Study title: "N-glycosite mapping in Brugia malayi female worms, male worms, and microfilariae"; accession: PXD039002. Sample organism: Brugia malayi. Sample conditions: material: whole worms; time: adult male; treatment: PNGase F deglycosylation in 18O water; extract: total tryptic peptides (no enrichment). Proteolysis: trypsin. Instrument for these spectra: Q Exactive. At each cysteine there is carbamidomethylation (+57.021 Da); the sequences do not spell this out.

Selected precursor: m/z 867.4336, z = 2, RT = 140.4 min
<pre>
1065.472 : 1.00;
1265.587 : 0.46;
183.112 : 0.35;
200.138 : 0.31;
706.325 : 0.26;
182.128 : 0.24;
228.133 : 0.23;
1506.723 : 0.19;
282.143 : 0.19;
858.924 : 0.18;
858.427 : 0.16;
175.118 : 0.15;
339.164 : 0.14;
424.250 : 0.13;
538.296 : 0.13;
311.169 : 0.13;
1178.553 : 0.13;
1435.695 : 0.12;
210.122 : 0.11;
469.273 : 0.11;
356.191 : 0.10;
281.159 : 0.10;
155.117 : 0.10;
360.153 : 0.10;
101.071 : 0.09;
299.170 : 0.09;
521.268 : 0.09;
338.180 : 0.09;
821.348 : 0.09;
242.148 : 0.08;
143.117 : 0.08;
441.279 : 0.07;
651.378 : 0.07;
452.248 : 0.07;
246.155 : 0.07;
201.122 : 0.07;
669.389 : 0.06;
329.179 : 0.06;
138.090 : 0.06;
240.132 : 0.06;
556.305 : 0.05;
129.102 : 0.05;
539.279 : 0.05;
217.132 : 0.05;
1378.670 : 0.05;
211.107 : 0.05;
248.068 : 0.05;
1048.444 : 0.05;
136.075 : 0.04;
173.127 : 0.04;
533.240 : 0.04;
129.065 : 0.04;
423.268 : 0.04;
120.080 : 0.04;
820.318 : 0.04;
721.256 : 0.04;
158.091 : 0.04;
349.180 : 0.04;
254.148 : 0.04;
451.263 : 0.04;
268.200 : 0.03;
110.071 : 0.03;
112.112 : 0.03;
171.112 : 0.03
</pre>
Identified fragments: a1 101.071; immonium F 120.080; int. AG 129.065; int. VA-CO 143.117; y1-NH3 158.091; int. VA 171.112; int. IS-CO 173.127; y1 175.118; int. IS-H2O 183.112; a2 200.138; int. IS 201.122; b2-H2O 210.122; b2-NH3 211.107; b2 228.133; int. AGI 242.148; y2 246.155; int. SC 248.068; b3-H2O 281.159; b3-NH3 282.143; b3 299.170; int. AGIS 329.179; b4-H2O 338.180; b4-NH3 339.164; b4 356.191; int. PFD 360.153; a5 441.279; b5-H2O 451.263; b5-NH3 452.248; b5 469.273; y9 2+ 533.240; b6-H2O 538.296; b6-NH3 539.279; b6 556.305; b7-H2O 651.378; b7 669.389; y6 706.325; int. PFDSCN 721.256; y7 821.348; precursor-H2O 2+ 858.427; precursor-NH3 2+ 858.924; y9-NH3 1048.444; y9 1065.472; y10 1178.553; y11 1265.587; y12 1378.670; y13 1435.695; y14 1506.723
Candidate: QVAGISLPFDSCNVAR 99%
Modified residues: only the fixed ones
Error: -2.3 ppm
Matched intensity: 84%
Bonds covered: 10 of 15
Precursor neutral mass: 1732.853 Da
Residues the ladder does not order: Q1-V2, P8-F9, S11-V14